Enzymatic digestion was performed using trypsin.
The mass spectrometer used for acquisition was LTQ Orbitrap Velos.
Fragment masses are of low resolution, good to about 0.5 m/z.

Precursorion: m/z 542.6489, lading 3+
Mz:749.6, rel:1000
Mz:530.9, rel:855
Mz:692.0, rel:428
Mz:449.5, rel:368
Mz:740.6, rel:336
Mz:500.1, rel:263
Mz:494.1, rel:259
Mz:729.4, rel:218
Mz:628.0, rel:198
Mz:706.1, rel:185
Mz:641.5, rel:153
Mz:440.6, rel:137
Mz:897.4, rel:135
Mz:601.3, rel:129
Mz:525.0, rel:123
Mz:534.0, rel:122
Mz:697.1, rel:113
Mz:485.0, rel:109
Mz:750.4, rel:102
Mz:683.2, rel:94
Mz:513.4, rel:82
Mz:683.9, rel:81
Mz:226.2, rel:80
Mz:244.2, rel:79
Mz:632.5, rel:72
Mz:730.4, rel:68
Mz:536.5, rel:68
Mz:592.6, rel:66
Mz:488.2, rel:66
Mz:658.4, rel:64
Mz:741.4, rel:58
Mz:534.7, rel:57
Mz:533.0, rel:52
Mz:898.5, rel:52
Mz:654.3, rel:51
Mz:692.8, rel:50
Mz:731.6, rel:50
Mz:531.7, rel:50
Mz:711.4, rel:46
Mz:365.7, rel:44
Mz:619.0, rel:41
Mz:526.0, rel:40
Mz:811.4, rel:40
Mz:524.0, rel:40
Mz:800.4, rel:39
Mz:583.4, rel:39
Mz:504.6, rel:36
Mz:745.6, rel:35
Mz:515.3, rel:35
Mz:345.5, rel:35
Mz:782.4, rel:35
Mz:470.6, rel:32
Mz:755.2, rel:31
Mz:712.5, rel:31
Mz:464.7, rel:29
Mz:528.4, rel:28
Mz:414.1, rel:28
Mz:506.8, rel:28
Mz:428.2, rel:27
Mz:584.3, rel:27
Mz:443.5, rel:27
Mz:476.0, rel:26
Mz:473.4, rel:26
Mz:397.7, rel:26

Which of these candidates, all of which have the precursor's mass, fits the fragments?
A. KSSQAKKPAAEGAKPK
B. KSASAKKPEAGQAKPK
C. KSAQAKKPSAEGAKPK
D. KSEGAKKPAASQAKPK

KSEGAKKPAASQAKPK (D).

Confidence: 99%
Ion assignments: y(2) at 244.2, y(9)++ or b(9)++ at 449.5, b(10)++ at 485.0, b(15)+++ or y(15)-H2O+++ at 494.1, y(15)+++ at 500.1, y(10)++ at 513.4, b(6) at 601.3, b(13)++ at 628.0, y(13)++ at 641.5, y(6) at 658.4, b(14)++ at 692.0, y(14)-H2O++ at 697.1, y(14)++ at 706.1, y(7) or b(7) at 729.4, b(15)++ at 740.6, y(15)++ at 749.6, y(8) at 800.4, y(9) or b(9) at 897.4